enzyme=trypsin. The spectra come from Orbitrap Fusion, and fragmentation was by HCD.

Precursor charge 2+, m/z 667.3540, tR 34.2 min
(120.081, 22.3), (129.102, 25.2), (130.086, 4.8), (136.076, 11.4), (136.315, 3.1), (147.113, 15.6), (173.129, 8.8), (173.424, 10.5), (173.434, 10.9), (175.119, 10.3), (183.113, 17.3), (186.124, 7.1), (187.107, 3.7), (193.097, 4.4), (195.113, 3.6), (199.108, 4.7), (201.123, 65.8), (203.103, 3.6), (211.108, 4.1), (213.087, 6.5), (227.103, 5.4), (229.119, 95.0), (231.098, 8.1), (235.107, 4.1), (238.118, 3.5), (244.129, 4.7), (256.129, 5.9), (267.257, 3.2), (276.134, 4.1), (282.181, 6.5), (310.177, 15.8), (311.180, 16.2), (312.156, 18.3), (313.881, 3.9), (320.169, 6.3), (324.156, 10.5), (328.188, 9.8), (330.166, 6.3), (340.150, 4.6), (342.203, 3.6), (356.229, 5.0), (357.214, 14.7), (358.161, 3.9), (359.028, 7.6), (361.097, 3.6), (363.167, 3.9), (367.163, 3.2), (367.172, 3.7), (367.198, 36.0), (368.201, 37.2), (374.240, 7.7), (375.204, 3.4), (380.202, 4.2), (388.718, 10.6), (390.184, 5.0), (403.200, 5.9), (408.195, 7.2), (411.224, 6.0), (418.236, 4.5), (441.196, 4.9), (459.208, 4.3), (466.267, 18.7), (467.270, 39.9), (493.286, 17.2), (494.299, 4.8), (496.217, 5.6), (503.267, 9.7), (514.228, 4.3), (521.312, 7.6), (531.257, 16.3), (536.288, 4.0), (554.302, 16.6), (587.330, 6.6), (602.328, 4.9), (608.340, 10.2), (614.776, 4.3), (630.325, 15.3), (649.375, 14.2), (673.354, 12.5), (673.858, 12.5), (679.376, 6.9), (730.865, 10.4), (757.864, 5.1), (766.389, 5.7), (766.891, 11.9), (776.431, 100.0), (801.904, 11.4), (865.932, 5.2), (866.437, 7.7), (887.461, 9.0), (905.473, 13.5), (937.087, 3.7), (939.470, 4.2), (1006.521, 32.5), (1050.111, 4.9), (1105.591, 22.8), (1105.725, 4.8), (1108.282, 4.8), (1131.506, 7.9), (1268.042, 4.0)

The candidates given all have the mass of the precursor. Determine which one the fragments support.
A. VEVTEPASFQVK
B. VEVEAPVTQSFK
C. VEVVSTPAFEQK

It's A: VEVTEPASFQVK. Matches among the b and y ions: 12 for A, 5 for B and 5 for C.

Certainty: confident
Labelled peaks: 120.081 = immonium F, 129.102 = y1-H2O, 130.086 = y1-NH3, 147.113 = y1, 199.108 = internal EP-CO, 201.123 = a2, 203.103 = internal TE-CO, 211.108 = b2-H2O, 213.087 = internal TE-H2O, 227.103 = internal EP, 229.119 = b2, 231.098 = internal TE, 235.107 = internal SF, 238.118 = internal PAS-H2O, 256.129 = internal PAS, 276.134 = internal FQ, 310.177 = b3-H2O, 312.156 = internal EVT-H2O, 328.188 = b3, 330.166 = internal EVT, 356.229 = y3-H2O, 357.214 = y3-NH3, 363.167 = internal SFQ, 374.240 = y3, 375.204 = internal FQV, 380.202 = y7-NH3(2+), 388.718 = y7(2+), 403.200 = internal PASF, 411.224 = b4-H2O, 459.208 = internal EVTE, 521.312 = y4, 531.257 = internal PASFQ, 608.340 = y5, 630.325 = internal PASFQV, 679.376 = y6, 776.431 = y7, 887.461 = y8-H2O, 905.473 = y8, 1006.521 = y9, 1105.591 = y10